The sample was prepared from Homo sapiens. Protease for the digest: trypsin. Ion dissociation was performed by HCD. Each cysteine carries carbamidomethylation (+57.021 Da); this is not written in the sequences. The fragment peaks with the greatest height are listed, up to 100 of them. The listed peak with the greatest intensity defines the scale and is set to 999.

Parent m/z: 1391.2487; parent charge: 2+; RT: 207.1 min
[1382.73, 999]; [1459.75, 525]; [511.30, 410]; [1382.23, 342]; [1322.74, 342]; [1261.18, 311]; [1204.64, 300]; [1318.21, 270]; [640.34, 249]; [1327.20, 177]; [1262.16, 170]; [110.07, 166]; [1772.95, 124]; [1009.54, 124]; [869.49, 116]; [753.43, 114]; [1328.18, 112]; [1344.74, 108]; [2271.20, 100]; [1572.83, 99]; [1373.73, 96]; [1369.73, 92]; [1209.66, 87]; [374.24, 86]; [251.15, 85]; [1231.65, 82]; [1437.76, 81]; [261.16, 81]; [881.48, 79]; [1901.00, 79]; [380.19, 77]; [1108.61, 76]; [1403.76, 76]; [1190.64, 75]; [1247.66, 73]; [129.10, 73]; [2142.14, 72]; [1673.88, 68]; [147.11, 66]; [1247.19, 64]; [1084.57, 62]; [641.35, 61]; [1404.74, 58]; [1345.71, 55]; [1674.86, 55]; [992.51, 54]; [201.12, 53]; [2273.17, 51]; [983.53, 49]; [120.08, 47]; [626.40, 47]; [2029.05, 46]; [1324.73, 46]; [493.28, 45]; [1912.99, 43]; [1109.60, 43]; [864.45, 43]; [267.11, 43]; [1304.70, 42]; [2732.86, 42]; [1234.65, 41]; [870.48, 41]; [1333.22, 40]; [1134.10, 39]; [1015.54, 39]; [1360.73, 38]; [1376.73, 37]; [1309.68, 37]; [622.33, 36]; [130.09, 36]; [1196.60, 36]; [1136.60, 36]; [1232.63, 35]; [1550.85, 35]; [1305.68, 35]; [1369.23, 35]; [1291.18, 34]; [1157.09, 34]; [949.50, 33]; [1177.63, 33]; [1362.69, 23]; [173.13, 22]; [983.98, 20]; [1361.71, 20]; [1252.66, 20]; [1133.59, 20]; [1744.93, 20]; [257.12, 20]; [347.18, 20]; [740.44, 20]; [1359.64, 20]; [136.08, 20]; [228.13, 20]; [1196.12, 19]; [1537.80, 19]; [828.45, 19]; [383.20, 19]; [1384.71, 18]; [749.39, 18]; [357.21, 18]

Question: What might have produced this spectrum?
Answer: {"SLIGVRNENTFLDLTVQQIEHLNK": 0.99}

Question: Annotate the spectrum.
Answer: 147.11: y(1) +K, 261.16: y(2) +N, 374.24: y(3) +L, 511.30: y(4) +H, 640.34: y(5) +E, 753.43: y(6) +I, 881.48: y(7) +Q, 1009.54: y(8) +Q, 1108.61: y(9) +V, 1209.66: y(10) +T, 1322.74: y(11) +L, 1437.76: y(12) +D, 1550.85: y(13) +L, 1912.99: y(16) +NTF, 1234.65: y(21)^2+, 1291.18: y(22)^2+ +I, 201.12: b(2) +SL, 626.40: b(6), 740.44: b(7) +N, 869.49: b(8) +E, 983.53: b(9) +N, 1084.57: b(10) +T, 1231.65: b(11) +F, 1344.74: b(12) +L, 1459.75: b(13) +D, 1572.83: b(14) +L, 1673.88: b(15) +T, 1772.95: b(16) +V, 1901.00: b(17) +Q, 2029.05: b(18) +Q, 2142.14: b(19) +I, 2271.20: b(20) +E, 1204.64: b(21)^2+ +H, 1261.18: b(22)^2+ +L, 1318.21: b(23)^2+ +N, 129.10: y(1)-H2O, 130.09: y(1)-NH3, 357.21: y(3)-NH3, 493.28: y(4)-H2O, 622.33: y(5)-H2O, 864.45: y(7)-NH3, 992.51: y(8)-NH3, 828.45: b(15)-H2O^2+, 1196.12: b(21)-NH3^2+, 1252.66: b(22)-NH3^2+, 1309.68: b(23)-NH3^2+, 173.13: a(2), 1382.23: parent-H2O^2+, 1382.73: parent-NH3^2+, 228.13: int. VQ, 251.15: int. HL, 257.12: int. QQ, 267.11: int. EH, 380.19: int. IEH, 110.07: imm. H, 120.08: imm. F

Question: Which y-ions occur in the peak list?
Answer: y1, y2, y3, y4, y5, y6, y7, y8, y9, y10, y11, y12, y13, y16, y21 and y22.

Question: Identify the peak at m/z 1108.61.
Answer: At m/z 1108.61 the ion is y(9), which denotes the last 9 residues (VQQIEHLNK), charge 1+.

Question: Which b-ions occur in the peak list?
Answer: b2, b6, b7, b8, b9, b10, b11, b12, b13, b14, b15, b16, b17, b18, b19, b20, b21, b22 and b23.

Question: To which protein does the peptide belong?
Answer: UTP--glucose-1-phosphate uridylyltransferase (UGP2, Q16851), residues 128 to 151.